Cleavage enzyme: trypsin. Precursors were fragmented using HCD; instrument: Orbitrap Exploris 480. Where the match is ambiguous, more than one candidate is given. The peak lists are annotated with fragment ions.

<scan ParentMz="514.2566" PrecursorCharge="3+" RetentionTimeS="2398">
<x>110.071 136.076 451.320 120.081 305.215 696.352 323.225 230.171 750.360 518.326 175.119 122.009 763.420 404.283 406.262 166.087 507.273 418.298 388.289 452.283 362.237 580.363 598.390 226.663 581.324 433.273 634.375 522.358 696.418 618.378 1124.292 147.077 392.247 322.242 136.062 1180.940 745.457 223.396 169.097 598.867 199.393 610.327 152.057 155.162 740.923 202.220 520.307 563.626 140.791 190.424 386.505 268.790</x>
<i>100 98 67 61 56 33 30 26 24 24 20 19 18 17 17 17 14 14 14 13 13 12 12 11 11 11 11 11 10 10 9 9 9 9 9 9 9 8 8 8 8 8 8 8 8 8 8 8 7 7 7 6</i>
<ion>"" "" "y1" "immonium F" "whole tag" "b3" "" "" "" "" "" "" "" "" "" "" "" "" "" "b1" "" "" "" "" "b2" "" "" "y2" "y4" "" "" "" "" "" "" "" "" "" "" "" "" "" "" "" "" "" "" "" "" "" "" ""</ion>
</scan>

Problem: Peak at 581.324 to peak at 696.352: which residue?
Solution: Difference 115.028, in line with aspartate (D) (residue mass 115.027).

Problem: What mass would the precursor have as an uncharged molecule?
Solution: 1539.748 Da, the result of (m/z minus 1.00728) times 3.

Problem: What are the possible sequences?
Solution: (tmtpro)-FEDC(mmts)SSAK(tmtpro)
Estimated confidence: 98%

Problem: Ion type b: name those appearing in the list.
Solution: b1, b2 and b3.

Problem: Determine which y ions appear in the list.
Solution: y1, y2 and y4.

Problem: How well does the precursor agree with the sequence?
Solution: The computed m/z is 514.2592; the error is therefore -5.1 ppm.